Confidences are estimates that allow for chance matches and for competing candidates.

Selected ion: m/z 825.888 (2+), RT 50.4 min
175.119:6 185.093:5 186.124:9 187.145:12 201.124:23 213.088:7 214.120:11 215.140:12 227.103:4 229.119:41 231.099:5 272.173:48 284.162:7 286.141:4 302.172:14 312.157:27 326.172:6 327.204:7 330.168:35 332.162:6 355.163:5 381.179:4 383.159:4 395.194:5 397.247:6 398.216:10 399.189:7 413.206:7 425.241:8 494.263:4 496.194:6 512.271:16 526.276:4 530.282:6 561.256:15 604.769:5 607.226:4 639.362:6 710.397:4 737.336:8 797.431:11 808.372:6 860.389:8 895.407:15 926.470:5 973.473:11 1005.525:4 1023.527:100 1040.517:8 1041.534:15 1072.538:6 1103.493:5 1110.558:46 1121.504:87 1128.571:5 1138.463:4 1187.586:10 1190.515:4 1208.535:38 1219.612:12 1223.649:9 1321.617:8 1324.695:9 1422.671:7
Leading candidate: VETLSPESALQGS(ph)PR
Estimated probability: 0.99
Formula: C66H112N19O28P
Calculated monoisotopic mass: 1649.7662 Da
Share of listed intensity explained: 80%
Protein match: Forkhead box protein C2 (FOXC2, Q99958)
Protein positions: 228-242
Fragment assignments: 175.119 (y1), 185.093 (int. SP), 187.145 (int. TL-CO), 201.124 (a2), 213.088 (int. ET-H2O), 215.140 (int. TL), 227.103 (int. PE), 229.119 (b2), 231.099 (int. ET), 272.173 (y2), 302.172 (a3), 312.157 (b3-H2O), 330.168 (b3), 398.216 (y4-H3PO4), 425.241 (b4-H2O), 496.194 (y4), 512.271 (b5-H2O), 526.276 (y5-H3PO4), 530.282 (b5), 561.256 (y10++), 604.769 (y11++), 607.226 (y5-NH3), 639.362 (y6-H3PO4), 710.397 (y7-H3PO4), 737.336 (y6), 797.431 (y8-H3PO4), 808.372 (y7), 895.407 (y8), 926.470 (y9-H3PO4), 1023.527 (y10-H3PO4), 1103.493 (y10-H2O), 1110.558 (y11-H3PO4), 1121.504 (y10), 1190.515 (y11-H2O), 1208.535 (y11), 1223.649 (y12-H3PO4), 1321.617 (y12), 1324.695 (y13-H3PO4), 1422.671 (y13)

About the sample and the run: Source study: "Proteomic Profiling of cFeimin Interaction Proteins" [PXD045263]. Source species: Homo sapiens. Sample details: strain: HSkMC; material: skeletal muscle cells; genotype: overexpression of Flag-tagged cFeimin; treatment: adenoviral infection; bait Flag-cFeimin; time: 48 h differentiation; extract: anti-Flag (DYKDDDK) agarose pull-down; fraction: gel region 50-75 kDa. enzyme=trypsin. Acquisition details: instrument Orbitrap Fusion, fragmentation HCD.